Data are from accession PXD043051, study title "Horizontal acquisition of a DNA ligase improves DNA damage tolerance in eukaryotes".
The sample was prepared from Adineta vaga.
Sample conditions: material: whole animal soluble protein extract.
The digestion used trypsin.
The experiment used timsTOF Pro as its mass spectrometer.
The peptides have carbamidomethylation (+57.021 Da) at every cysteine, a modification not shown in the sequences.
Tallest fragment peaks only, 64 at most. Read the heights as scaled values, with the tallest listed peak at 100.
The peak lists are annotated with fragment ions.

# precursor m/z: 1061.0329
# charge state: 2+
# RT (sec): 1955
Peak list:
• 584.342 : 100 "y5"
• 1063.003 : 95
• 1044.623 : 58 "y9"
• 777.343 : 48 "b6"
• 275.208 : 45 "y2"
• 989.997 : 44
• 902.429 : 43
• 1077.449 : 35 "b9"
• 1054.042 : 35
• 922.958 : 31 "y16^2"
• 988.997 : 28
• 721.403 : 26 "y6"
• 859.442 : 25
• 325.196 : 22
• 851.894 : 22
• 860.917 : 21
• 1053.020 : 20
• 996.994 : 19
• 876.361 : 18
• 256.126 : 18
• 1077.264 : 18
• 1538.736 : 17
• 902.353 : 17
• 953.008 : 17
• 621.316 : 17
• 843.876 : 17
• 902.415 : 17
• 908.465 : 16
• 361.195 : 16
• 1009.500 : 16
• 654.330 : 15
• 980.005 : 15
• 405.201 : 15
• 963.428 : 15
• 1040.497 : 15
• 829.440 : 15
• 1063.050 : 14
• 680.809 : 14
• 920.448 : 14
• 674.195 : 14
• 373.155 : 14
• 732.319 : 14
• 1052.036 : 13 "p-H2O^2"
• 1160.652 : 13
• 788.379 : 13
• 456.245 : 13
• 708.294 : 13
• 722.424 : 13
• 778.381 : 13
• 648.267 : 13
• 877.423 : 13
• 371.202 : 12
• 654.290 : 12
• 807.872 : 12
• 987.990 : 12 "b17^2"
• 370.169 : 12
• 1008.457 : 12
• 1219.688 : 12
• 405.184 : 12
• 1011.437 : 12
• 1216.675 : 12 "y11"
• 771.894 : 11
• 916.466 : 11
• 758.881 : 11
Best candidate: YIQENEQGDPLIHPPDKK
Confidence: 0.45
Other possibilities: YIQENEQGDPLLHPPDKK (prob. 0.45)
Precursor neutral mass: 2120.051 Da